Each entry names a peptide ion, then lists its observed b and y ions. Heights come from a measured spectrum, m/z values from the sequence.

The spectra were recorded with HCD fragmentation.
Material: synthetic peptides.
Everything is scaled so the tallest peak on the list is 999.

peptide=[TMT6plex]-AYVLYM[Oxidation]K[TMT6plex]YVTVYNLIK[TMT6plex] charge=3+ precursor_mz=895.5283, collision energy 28
301.207 340 b1
376.276 939 y1
464.271 190 b2
489.360 450 y2
563.339 180 b3
672.393 330 b7²⁺
676.423 180 b4
716.487 460 y4
753.925 420 b8²⁺
803.459 999 b9²⁺
850.032 260 y10²⁺
853.983 739 b10²⁺
879.550 699 y5
903.517 789 b11²⁺
923.549 250 y11²⁺
978.619 270 y6
985.049 380 b12²⁺
1042.071 400 b13²⁺
1061.623 240 y13²⁺
1079.666 549 y7
1098.613 480 b14²⁺
1155.155 210 b15²⁺
1192.689 260 y15²⁺

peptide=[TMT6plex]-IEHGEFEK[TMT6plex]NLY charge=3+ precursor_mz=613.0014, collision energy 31
182.081 70 y1
295.165 50 y2
305.182 470 b3²⁺
333.692 410 b4²⁺
343.254 70 b1
398.214 999 b5²⁺
471.748 270 b6²⁺
521.792 10 y6²⁺
536.269 260 b7²⁺
609.356 330 b3
666.377 90 b4
714.898 130 b8²⁺
766.466 200 y4
771.919 110 b9²⁺
795.420 150 b5
895.509 140 y5
942.488 20 b6
1042.577 140 y6
1071.531 30 b7
1171.620 30 y7
1228.641 40 y8

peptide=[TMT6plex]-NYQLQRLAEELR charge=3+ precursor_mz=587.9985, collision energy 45
175.119 999 y1
288.203 879 y2
344.213 649 b1
417.246 160 y3
443.759 10 y7²⁺
507.276 509 b2
507.788 10 y8²⁺
516.793 140 b6²⁺
546.288 100 y4
564.330 10 y9²⁺
573.335 60 b7²⁺
608.854 80 b8²⁺
617.325 280 y5
628.359 10 y10²⁺
635.335 629 b3
673.375 160 b9²⁺
709.891 10 y11²⁺
730.409 240 y6
737.896 40 b10²⁺
748.419 170 b4
794.438 20 b11²⁺
876.478 100 b5
1032.579 20 b6

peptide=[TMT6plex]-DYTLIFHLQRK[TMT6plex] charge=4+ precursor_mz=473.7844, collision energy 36
304.198 90 y5³⁺
330.721 30 y3²⁺
345.197 220 b1
376.276 160 y1
387.263 170 y4²⁺
455.793 390 y5²⁺
508.260 340 b2
529.327 999 y6²⁺
585.869 460 y7²⁺
609.308 549 b3
642.411 120 y8²⁺
722.392 440 b4
835.476 80 b5

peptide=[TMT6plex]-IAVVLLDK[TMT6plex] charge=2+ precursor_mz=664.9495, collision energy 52
343.254 659 b1
376.276 450 y1
414.291 999 b2
491.303 80 y2
513.360 529 b3
604.387 70 y3
612.428 230 b4
717.471 40 y4
725.512 40 b5
816.539 20 y5

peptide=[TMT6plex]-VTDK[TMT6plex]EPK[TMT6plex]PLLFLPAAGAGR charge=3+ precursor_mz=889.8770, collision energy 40
175.119 240 y1
232.140 50 y2
300.167 20 y7²⁺
303.178 40 y3
329.239 280 b1
360.199 90 y4
430.286 90 b2
431.236 80 y5
451.789 30 b4²⁺
516.310 120 b5²⁺
543.327 10 y11²⁺
545.313 500 b3
564.837 30 b6²⁺
599.326 649 y7
712.410 230 y8
743.466 370 b7²⁺
770.482 70 y13²⁺
791.992 50 b8²⁺
819.009 320 y14²⁺
848.534 250 b9²⁺
859.478 310 y9
902.571 140 b4
905.076 190 b10²⁺
972.562 270 y10
978.610 180 b11²⁺
1031.614 350 b5
1035.152 100 b12²⁺
1062.159 180 y16²⁺
1085.647 100 y11
1119.672 40 y17²⁺
1128.667 30 b6
1170.196 100 y18²⁺
1182.699 999 y12
1247.256 90 b18²⁺
1485.924 20 b7
1539.957 40 y13
1637.010 200 y14
1766.053 20 y15

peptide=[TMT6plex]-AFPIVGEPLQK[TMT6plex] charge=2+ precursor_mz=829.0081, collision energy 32
301.207 541 b1
376.276 208 y1
448.276 999 b2
504.334 125 y2
545.328 42 b3
605.374 83 y9²⁺
658.413 250 b4
678.908 83 y10²⁺
714.471 749 y4
757.481 250 b5
814.502 83 b6
843.514 83 y5
900.535 458 y6
943.545 333 b7
999.604 250 y7
1112.688 83 y8
1153.682 42 b9
1209.740 749 y9
1281.740 42 b10
1356.809 166 y10

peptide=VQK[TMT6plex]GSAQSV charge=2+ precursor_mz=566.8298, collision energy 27
205.118 260 y2
228.134 310 b2
333.177 250 y3
400.745 160 b6²⁺
464.774 999 b7²⁺
508.290 619 b8²⁺
517.296 200 y8²⁺
585.392 260 b3
729.446 290 b5
800.483 450 b6
905.525 290 y7
928.541 180 b7

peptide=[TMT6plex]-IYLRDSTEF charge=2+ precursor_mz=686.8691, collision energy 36
166.086 250 y1
295.129 40 y2
343.254 589 b1
388.255 190 b4²⁺
445.768 749 b5²⁺
489.285 90 b6²⁺
506.318 699 b2
539.808 120 b7²⁺
604.330 809 b8²⁺
619.402 649 b3
754.337 140 y6
867.421 200 y7
890.530 40 b5
1030.484 999 y8
1207.652 70 b8

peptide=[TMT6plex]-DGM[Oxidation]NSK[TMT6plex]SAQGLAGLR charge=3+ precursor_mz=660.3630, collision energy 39
175.119 999 y1
288.203 80 y2
345.197 460 b1
402.219 250 b2
416.262 170 y4
529.346 70 y5
549.254 20 b3
554.297 30 b6²⁺
586.367 220 y6
597.813 20 b7²⁺
658.896 90 y11²⁺
714.426 170 y7
715.917 160 y12²⁺
725.872 40 b10²⁺
782.414 10 b11²⁺
785.463 250 y8
817.946 10 y14²⁺
846.443 20 b13²⁺
872.495 360 y9

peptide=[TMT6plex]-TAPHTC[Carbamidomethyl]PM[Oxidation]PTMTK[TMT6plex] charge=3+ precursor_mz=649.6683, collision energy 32
304.686 50 y3²⁺
318.687 140 b4²⁺
331.218 30 b1
355.209 30 y4²⁺
369.211 180 b5²⁺
376.276 90 y1
402.255 150 b2
403.736 190 y5²⁺
449.226 480 b6²⁺
477.254 40 y6²⁺
477.323 160 y2
497.753 200 b7²⁺
499.308 40 b3
525.780 340 y7²⁺
571.270 400 b8²⁺
605.795 70 y8²⁺
608.364 190 y3
636.367 230 b4
656.319 20 y9²⁺
670.320 20 b10²⁺
709.412 130 y4
737.414 120 b5
773.375 20 y11²⁺
806.464 999 y5
897.445 260 b6
953.500 40 y6
1050.552 180 y7
1141.533 10 b8
1210.583 20 y8

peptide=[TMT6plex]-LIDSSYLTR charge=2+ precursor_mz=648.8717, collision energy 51
175.119 999 y1
276.167 150 y2
343.254 849 b1
389.251 90 y3
456.338 290 b2
552.314 40 y4
571.365 889 b3
639.346 30 y5
658.397 390 b4
726.378 160 y6
745.429 200 b5

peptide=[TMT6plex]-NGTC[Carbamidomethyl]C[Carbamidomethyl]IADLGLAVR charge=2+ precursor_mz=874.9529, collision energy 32
175.119 250 y1
274.187 30 y2
344.213 180 b1
345.224 30 y3
401.235 60 b2
502.282 80 b3
515.330 60 y5
628.414 999 y6
662.313 60 b4
743.441 60 y7
814.478 90 y8
822.344 110 b5
927.562 60 y9
935.428 90 b6
1006.465 90 b7
1087.593 60 y10
1121.492 679 b8
1234.576 70 b9
1247.624 60 y11
1291.597 100 b10
1348.671 40 y12
1404.681 50 b11
1405.693 150 y13
1475.718 70 b12
1574.787 80 b13

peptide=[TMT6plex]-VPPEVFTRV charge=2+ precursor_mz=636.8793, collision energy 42
118.086 10 y1
274.187 50 y2
329.239 999 b1
375.235 50 y3
424.237 110 y7²⁺
426.291 50 b2
472.764 90 y8²⁺
522.303 200 y4
578.340 10 b8²⁺
621.372 240 y5
652.387 240 b4
750.414 80 y6
751.455 150 b5
847.467 210 y7
898.524 30 b6
944.520 699 y8
999.571 20 b7